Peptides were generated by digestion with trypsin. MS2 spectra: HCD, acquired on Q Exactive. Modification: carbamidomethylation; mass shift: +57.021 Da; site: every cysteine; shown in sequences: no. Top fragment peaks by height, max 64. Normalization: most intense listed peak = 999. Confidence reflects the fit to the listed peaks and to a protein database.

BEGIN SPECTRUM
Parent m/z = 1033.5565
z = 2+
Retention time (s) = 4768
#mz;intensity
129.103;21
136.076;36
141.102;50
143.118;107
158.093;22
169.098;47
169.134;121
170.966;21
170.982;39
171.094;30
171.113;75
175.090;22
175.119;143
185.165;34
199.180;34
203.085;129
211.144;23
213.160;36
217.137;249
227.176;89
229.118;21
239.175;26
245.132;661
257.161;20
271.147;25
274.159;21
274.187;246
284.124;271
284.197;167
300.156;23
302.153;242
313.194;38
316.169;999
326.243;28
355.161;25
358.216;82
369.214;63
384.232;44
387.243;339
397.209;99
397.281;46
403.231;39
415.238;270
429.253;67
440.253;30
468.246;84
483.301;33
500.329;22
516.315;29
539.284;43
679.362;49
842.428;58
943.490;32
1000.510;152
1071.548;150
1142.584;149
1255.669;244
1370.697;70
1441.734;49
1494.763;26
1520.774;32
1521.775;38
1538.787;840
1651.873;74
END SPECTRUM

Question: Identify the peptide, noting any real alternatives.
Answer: LMAVIPADLAAGTYYIEVR [99%]

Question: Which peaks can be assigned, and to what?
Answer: 175.119 -> y1 | 274.187 -> y2 | 403.231 -> y3 | 516.315 -> y4 | 943.490 -> y7 | 1000.510 -> y8 | 1071.548 -> y9 | 1142.584 -> y10 | 1255.669 -> y11 | 1370.697 -> y12 | 1441.734 -> y13 | 1538.787 -> y14 | 1651.873 -> y15 | 245.132 -> b2 | 316.169 -> b3 | 415.238 -> b4 | 158.093 -> y1-NH3 | 257.161 -> y2-NH3 | 1520.774 -> y14-H2O | 217.137 -> a2 | 387.243 -> a4 | 141.102 -> internal PA-CO | 143.118 -> internal AV-CO | 169.098 -> internal PA | 171.113 -> internal AV | 175.090 -> internal MA-CO | 185.165 -> internal VI-CO | 203.085 -> internal MA | 211.144 -> internal IP | 213.160 -> internal VI | 229.118 -> internal DL | 284.124 -> internal PAD | 284.197 -> internal AVI | 300.156 -> internal ADL | 302.153 -> internal MAV | 397.209 -> internal IPAD | 468.246 -> internal PADLA | 539.284 -> internal PADLAA | 136.076 -> Y immonium | 1521.775 -> y14-H2O+i

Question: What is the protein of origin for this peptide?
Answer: Uncharacterized protein (TDE_1247, Q73NA8), residues 196 to 214.

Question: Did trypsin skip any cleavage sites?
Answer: Zero missed sites.